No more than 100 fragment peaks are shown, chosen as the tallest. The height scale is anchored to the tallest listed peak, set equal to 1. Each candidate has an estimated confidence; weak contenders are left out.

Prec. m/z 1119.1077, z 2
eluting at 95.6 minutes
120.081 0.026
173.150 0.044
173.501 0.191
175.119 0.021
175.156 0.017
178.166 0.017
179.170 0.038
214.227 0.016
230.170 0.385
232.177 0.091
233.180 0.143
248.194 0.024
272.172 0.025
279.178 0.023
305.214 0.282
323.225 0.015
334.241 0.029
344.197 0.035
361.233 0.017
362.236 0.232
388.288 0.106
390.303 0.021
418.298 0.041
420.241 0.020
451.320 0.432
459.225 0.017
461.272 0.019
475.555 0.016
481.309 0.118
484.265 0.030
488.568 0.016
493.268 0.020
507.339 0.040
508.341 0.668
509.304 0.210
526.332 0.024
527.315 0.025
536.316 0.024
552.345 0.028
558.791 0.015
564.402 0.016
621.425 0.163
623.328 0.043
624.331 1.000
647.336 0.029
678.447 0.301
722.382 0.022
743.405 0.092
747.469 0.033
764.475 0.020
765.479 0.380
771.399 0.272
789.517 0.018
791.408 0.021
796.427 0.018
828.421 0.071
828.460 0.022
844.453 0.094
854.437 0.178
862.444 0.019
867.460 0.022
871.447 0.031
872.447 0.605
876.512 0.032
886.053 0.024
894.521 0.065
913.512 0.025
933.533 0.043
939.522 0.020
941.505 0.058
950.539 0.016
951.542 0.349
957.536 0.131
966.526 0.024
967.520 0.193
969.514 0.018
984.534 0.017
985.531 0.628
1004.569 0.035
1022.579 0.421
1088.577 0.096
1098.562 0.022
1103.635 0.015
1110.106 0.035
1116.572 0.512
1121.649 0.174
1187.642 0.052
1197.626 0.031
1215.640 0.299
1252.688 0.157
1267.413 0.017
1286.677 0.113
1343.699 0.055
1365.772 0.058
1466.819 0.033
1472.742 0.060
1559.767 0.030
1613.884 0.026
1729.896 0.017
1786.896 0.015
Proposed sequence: [+304.2071]-GFDFTLMVAGESGLGK[+304.2071]
Conf.: high, 99%
PTMs: a TMTpro tag on the N-terminus and a TMTpro tag on K16
Chemical formula: C89[13C]14H163N19[15N]4O29S
Monoisotopic mass: 2236.2059 Da
Precursor mass error: -2.3 ppm
Cleavages seen: 15 of 15
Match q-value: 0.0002
Order taken from the database: none
Annotated peaks: 451.320 [y1]; 508.341 [y2]; 621.425 [y3]; 678.447 [y4]; 765.479 [y5]; 894.521 [y6]; 951.542 [y7]; 1022.579 [y8]; 1121.649 [y9]; 1252.688 [y10]; 1365.772 [y11]; 1466.819 [y12]; 1613.884 [y13]; 362.236 [b1]; 509.304 [b2]; 624.331 [b3]; 771.399 [b4]; 872.447 [b5]; 985.531 [b6]; 1116.572 [b7]; 1215.640 [b8]; 1286.677 [b9]; 1343.699 [b10]; 1472.742 [b11]; 1559.767 [b12]; 1786.896 [b15]; 747.469 [y5-H2O]; 876.512 [y6-H2O]; 933.533 [y7-H2O]; 1004.569 [y8-H2O]; 1103.635 [y9-H2O]; 854.437 [b5-H2O]; 967.520 [b6-H2O]; 1098.562 [b7-H2O]; 1197.626 [b8-H2O]; 334.241 [a1]; 481.309 [a2]; 743.405 [a4]; 844.453 [a5]; 957.536 [a6]; 1088.577 [a7]; 1187.642 [a8]; 1110.106 [parent-H2O(2+)]; 120.081 [immonium F]; 305.214 [intact tag]

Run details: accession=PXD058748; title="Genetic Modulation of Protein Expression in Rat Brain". Material from Rattus norvegicus was analysed. Experimental condition: material: whole brain. Protease for the digest: trypsin. Precursors were fragmented using HCD; instrument: Orbitrap Fusion.